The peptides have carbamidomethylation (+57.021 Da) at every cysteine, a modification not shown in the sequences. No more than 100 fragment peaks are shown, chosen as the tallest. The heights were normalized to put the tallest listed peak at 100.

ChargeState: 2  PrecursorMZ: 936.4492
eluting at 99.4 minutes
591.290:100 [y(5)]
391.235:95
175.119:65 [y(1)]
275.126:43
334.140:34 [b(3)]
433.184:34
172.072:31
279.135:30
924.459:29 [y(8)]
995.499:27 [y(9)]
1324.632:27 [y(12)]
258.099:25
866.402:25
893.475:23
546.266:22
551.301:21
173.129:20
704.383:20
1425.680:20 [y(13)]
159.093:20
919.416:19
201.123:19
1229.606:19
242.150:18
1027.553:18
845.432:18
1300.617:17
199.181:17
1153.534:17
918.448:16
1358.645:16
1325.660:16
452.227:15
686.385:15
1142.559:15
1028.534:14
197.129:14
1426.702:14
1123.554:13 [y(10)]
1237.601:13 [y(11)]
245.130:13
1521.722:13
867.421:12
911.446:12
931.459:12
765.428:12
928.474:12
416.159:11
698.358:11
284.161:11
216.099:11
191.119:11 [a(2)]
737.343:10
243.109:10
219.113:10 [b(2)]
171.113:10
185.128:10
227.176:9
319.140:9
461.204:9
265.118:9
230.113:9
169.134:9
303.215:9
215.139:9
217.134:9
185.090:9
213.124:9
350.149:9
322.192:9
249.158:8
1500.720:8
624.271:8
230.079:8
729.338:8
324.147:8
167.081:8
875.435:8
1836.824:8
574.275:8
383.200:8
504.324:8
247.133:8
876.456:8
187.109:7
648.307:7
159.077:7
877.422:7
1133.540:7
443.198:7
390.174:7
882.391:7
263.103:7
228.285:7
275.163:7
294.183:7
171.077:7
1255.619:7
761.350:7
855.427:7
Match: AFDLTSNQAGYIPGFDR - almost certain, 99%
Mods: none | Molecular formula: C84H122N22O27 | Error: -0.6 ppm | Matched intensity: 22% | Bond coverage: 10 of 16 | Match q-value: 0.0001 | Residues the ladder does not order: A1-F2, G10-I12, P13-D16

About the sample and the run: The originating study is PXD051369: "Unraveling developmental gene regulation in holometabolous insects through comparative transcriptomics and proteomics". Source organism: Bombyx mori. Experimental condition: material: whole animal; time: egg, freshly laid (white); stage: egg. The protease here was trypsin. Acquired on Orbitrap Exploris 480 with HCD.